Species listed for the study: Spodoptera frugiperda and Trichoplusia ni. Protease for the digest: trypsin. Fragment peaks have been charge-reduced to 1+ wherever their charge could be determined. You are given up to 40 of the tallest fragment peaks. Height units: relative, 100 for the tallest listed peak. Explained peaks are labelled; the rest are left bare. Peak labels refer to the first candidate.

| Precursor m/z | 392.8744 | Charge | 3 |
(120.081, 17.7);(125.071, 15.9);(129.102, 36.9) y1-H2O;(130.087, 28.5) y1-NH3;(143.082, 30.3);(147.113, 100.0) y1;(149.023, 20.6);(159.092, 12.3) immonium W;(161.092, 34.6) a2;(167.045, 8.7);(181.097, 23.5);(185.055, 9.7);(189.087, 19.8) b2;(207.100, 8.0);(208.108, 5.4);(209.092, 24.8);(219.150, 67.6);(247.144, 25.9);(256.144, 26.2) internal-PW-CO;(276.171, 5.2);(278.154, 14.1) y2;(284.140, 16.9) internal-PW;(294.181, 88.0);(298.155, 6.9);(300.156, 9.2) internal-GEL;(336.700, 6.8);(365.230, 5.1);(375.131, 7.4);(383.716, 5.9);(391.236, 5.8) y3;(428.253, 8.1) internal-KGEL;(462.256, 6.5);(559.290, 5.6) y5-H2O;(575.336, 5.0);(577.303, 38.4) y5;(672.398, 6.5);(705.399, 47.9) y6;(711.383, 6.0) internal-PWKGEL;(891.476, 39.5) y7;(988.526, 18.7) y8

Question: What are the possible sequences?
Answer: STPWKGELMK
Reliability: 99%